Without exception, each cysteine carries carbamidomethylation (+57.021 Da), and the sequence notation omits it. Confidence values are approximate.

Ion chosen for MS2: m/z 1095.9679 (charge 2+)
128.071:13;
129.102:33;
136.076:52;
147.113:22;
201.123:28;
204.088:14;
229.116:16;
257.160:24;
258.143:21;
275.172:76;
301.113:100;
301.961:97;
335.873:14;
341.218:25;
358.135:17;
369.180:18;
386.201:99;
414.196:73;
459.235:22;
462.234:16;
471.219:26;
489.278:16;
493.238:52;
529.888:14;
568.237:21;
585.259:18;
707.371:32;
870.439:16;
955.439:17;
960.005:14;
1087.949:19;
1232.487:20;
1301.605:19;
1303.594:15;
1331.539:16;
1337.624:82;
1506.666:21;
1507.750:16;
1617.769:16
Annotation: y1 +K = 147.113, y2 +Q = 275.172, y3 +W[Dioxidation] = 493.238, y5 +TL = 707.371, y6 +Y = 870.439, b4 = 301.113, b5 +L = 414.196, b6 +G = 471.219, b7 +N = 585.259, y1-H2O = 129.102, y2-H2O = 257.160, y2-NH3 = 258.143, b7-NH3 = 568.237, a5 = 386.201, DL-CO internal = 201.123, DL internal = 229.116, immonium Y = 136.076
Candidates, best first:
- GGADLGNGDTTCDSYTLW[Dioxidation]QK (tentative, 40%)

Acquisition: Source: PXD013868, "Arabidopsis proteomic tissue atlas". The sample was prepared from Arabidopsis thaliana. Conditions of this sample: strain: Columbia-0; genotype: wild type. The digestion used trypsin. Instrument used: Q Exactive HF. Fragmentation used: HCD.